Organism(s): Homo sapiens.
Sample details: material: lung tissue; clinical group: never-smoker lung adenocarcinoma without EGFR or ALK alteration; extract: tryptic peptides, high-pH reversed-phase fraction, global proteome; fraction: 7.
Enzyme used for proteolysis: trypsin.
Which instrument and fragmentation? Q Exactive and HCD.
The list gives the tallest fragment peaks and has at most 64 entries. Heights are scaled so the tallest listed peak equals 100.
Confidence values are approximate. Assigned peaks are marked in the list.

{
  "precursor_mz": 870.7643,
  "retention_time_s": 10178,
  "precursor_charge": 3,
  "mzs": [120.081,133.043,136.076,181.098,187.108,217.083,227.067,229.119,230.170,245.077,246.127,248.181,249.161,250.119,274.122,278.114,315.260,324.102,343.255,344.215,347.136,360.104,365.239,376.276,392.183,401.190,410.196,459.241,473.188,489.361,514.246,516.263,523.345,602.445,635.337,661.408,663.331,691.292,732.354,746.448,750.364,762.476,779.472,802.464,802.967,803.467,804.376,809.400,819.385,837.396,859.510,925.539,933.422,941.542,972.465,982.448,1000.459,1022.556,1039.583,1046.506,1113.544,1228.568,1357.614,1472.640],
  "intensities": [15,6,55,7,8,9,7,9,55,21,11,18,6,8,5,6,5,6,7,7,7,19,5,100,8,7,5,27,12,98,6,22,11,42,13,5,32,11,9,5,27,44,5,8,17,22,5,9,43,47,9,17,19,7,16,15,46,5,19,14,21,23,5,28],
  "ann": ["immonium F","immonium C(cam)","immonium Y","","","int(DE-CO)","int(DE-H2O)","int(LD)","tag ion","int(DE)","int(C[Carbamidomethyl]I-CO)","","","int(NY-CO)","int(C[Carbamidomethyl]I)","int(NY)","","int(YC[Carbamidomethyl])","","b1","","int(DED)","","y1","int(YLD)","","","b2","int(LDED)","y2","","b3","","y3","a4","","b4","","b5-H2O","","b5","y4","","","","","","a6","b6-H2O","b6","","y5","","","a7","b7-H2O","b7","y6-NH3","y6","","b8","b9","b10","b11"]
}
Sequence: [TMT6plex]-NDGFSSYLDEDVNYC[Carbamidomethyl]ILK[TMT6plex]
Match confidence: 0.99
Modifications: a TMT 6/10/11-plex tag on the N-terminus, carbamidomethylation on C15 and a TMT 6/10/11-plex tag on K18
Monoisotopic mass: 2609.2725 Da
Bond coverage: 17 of 17
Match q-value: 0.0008
Protein match: Protein GPR107 (GPR107, Q5VW38)
Position in protein: 95-112
Organism: Homo sapiens
Observed mass: 2609.271 Da